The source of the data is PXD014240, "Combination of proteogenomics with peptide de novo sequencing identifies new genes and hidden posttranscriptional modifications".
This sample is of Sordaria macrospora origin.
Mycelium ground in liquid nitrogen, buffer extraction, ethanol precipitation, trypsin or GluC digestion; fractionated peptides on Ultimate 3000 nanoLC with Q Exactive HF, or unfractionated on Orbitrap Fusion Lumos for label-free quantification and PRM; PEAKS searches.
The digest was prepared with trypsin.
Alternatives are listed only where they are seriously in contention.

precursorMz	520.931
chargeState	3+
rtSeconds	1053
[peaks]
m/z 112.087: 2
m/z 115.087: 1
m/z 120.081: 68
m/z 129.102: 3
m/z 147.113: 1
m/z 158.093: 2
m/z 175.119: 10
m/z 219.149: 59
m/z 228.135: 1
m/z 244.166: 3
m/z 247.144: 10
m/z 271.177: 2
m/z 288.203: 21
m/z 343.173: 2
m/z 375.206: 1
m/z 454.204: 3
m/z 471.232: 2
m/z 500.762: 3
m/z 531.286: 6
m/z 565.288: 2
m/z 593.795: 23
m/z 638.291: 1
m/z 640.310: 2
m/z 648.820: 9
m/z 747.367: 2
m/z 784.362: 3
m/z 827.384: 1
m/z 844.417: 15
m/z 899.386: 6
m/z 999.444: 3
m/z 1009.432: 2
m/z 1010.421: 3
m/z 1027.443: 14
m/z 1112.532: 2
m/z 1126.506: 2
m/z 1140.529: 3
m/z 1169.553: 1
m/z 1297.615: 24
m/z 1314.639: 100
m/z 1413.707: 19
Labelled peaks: 112.087 = imm R-NH3, 120.081 = imm F, 158.093 = y1-NH3, 175.119 = y1, 219.149 = a2, 228.135 = internal VQ, 247.144 = b2, 271.177 = y2-NH3, 288.203 = y2, 343.173 = internal GER, 375.206 = b3, 471.232 = internal QGER, 500.762 = y8(2+), 531.286 = y4, 565.288 = y9(2+), 593.795 = y10(2+), 648.820 = y11-H2O(2+), 747.367 = y6, 827.384 = y7-NH3, 844.417 = y7, 1112.532 = y9-NH3, 1169.553 = y10-NH3, 1297.615 = y11-NH3, 1314.639 = y11, 1413.707 = y12
Potential peptides: {"FVQGERPSENELR": "99%"}
Theoretical neutral mass: 1559.7692 Da; Intensity explained: 89%; Backbone bonds with an ion: 10 of 12; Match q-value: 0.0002; Source protein: Nif-specific regulatory protein (SMACR_02343, A0A8S8ZTC2); Organism: Sordaria macrospora; Precursor neutral mass: 1559.771 Da; Cleavage: one end was not made by the enzyme